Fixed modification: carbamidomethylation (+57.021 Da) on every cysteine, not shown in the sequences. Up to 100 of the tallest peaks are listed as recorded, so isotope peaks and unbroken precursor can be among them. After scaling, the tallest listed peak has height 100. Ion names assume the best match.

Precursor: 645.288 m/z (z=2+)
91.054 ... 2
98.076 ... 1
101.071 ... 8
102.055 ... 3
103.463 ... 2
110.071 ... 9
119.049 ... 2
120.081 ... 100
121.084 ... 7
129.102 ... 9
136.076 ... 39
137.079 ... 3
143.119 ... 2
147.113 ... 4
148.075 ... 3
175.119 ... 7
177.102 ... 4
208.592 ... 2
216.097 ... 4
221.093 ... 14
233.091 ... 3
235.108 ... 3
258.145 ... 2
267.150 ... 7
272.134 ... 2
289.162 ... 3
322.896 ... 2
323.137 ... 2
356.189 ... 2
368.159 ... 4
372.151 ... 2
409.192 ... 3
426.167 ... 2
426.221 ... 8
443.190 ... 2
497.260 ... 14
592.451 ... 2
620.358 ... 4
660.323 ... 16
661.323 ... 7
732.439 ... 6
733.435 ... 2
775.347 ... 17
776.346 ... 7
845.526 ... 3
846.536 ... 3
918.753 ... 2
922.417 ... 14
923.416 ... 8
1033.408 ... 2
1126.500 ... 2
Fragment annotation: y1 at 175.119; y2 at 289.162; y3 at 426.221; y4 at 497.260; y5 at 660.323; y6 at 775.347; y7 at 922.417; y9 at 1126.500; b2 at 221.093; b3 at 368.159; y2-17 at 272.134; y3-17 at 409.192; int(YA) at 235.108; int(FDY) at 426.167; imm. H at 110.071; imm. F at 120.081; imm. Y at 136.076; imm. F 13C at 121.084; imm. Y 13C at 137.079; y5 13C at 661.323; y6 13C at 776.346; y7 13C at 923.416
Assignment: YGFFDYAHNR
Estimated confidence: 99%
PTMs: none; Chemical formula: C61H76N16O16; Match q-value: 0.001; Cleavage: one end was not made by the enzyme

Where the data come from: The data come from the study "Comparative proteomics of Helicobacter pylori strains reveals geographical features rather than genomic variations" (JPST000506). Recorded for this sample: organism: Helicobacter pylori. Enzyme used for proteolysis: trypsin.